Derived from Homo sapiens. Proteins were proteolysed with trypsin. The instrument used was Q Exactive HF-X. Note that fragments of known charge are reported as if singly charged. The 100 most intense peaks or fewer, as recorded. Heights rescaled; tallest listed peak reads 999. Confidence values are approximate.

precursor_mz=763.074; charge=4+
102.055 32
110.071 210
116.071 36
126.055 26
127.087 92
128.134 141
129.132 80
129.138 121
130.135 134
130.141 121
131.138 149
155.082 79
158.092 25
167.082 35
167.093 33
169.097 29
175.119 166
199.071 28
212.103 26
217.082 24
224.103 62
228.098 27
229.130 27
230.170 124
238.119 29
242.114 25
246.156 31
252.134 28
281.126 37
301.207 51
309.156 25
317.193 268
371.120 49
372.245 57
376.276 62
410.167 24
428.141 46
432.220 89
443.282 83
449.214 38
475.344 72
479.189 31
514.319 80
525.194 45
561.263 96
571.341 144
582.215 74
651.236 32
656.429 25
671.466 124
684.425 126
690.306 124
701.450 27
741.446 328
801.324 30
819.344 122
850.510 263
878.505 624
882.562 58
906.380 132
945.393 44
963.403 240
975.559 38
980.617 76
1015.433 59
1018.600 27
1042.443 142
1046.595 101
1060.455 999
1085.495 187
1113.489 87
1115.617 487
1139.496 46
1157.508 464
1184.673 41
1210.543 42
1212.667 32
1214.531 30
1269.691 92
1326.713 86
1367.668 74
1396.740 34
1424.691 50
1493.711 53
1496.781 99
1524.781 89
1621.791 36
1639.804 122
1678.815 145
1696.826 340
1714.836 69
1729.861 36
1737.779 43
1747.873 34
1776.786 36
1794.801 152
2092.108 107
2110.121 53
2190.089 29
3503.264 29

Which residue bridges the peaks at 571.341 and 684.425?
A residue mass of 113.084, that of leucine or isoleucine (L/I), matches the observed gap of 113.084.

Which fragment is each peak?
102.055 immonium E, 110.071 immonium H, 127.087 internal PG-CO, 128.134 reporter, 129.132 reporter, 129.138 reporter, 130.135 reporter, 130.141 reporter, 131.138 reporter, 155.082 internal PG, 158.092 y1-NH3, 169.097 internal PA, 175.119 y1, 199.071 internal SE-H2O, 212.103 internal PGG, 217.082 internal SE, 224.103 internal PGS-H2O, 229.130 y2-NH3, 230.170 cleaved tag, 242.114 internal PGS, 246.156 y2, 252.134 internal GPP, 301.207 b1, 309.156 internal GPPG, 317.193 y3, 372.245 b2, 432.220 y4, 443.282 b3, 514.319 b4, 561.263 y5, 571.341 b5, 656.429 a6, 684.425 b6, 690.306 y6, 741.446 b7, 819.344 y7, 850.510 a8, 878.505 b8, 906.380 y8, 945.393 y9-H2O, 963.403 y9, 975.559 b9, 1018.600 a10, 1042.443 y10-H2O, 1046.595 b10, 1060.455 y10, 1115.617 b11-H3PO4, 1139.496 y11-H2O, 1157.508 y11, 1212.667 b12-H3PO4, 1214.531 y12, 1269.691 b13-H3PO4, 1326.713 b14-H3PO4, 1367.668 b13, 1424.691 b14, 1493.711 b15-H3PO4, 1737.779 b17-H3PO4, 1794.801 b18-H3PO4

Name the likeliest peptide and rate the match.
[+229.1629]-AAAAGLGHPAS[+79.9663]PGGS[+79.9663]EDGPPGSEEEDAAR
Estimated confidence: very strong, 99%
Other candidates: -

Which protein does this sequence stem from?
AT-rich interactive domain-containing protein 3A (ARID3A, Q99856), residues 67 to 95.